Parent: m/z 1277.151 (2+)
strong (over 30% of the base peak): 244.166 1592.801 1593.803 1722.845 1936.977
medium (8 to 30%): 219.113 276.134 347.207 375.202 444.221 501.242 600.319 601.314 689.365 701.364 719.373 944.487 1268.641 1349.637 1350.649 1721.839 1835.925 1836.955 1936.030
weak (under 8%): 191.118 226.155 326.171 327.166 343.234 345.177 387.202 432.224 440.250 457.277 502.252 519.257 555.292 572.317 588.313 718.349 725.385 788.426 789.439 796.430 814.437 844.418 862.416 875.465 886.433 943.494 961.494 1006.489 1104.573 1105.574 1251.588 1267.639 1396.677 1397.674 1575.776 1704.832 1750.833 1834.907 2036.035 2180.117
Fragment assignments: 191.118 a2; 219.113 b2; 226.155 y2-H2O; 244.166 y2; 276.134 b3; 326.171 internal EPV; 343.234 y3; 345.177 internal GSVT; 347.207 a4; 375.202 b4; 432.224 b5; 440.250 y4-NH3; 457.277 y4; 501.242 b6-H2O; 519.257 b6; 588.313 y5; 600.319 b7-H2O; 689.365 y6; 701.364 b8-H2O; 719.373 b8; 788.426 y7; 875.465 y8; 943.494 b10-H2O; 961.494 b10; 1104.573 y10; 1105.574 y10+i; 1267.639 y11; 1268.641 p-NH3(2+); 1396.677 y12; 1397.674 y12+i; 1575.776 y14-NH3; 1592.801 y14; 1593.803 y14+i; 1721.839 y15
Sequence: AFGVGSVTLEPVEYTQSVTMNVPK (99%)
Mods: none | Molecular formula: C114H181N27O37S | Calculated monoisotopic mass: 2552.2832 Da | Explained intensity: 64% | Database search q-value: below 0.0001 | Protein match: Alpha-2-macroglobulin (MXAN_2417, Q1D9N6)

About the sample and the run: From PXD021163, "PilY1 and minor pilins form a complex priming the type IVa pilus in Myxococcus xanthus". The sample comes from Myxococcus xanthus DK 1622. The sample: strain: DK1622 derivative. Protease for the digest: trypsin. Measured on Q Exactive.